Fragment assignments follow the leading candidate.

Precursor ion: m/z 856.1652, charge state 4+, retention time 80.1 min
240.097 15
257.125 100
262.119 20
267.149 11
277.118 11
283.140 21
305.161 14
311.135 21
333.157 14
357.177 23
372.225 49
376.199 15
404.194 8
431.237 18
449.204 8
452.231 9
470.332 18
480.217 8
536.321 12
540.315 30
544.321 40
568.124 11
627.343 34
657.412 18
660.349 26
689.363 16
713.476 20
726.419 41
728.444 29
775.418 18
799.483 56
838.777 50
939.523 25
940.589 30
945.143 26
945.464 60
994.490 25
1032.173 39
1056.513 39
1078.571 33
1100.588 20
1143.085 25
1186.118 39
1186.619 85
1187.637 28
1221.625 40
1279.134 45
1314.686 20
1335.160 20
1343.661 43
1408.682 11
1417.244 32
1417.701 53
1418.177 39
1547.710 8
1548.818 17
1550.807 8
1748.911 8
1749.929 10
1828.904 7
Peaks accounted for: 470.332 [y_4], 713.476 [y_6], 940.589 [y_8], 536.321 [y_9^2], 1548.818 [y_13], 1748.911 [y_15], 1186.118 [y_20^2], 1221.625 [y_21^2], 1279.134 [y_22^2], 1343.661 [y_23^2], 945.143 [y_24^3], 1032.173 [y_27^3], 257.125 [b_3], 1335.160 [y_23-17^2], 1408.682 [y_24-17^2], 240.097 [b_3-17], 311.135 [b_4-17], 262.119 [GGF internal], 333.157 [AGGF internal], 1186.619 [y_20^2 iso1]
Possible sequences:
1) GQAAGGFFEDASEYDKSLSFQDMNLSRPLLK, probability 90%
Mods: none
Formula: C151H229N39O50S
Matched intensity: 38%
Backbone bonds with an ion: 13 of 30
Protein match: Probable ATP-dependent RNA helicase DDX27 (Ddx27, Q921N6)

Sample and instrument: The sample was obtained from Mus musculus. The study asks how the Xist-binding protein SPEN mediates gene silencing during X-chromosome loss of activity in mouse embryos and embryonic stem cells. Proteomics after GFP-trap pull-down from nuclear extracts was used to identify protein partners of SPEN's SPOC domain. Sample details: material: nuclear extract; extract: GFP-trap immunoprecipitate. Proteolysis: trypsin. Peptides were fragmented with HCD and the spectra were recorded on Q Exactive HF-X.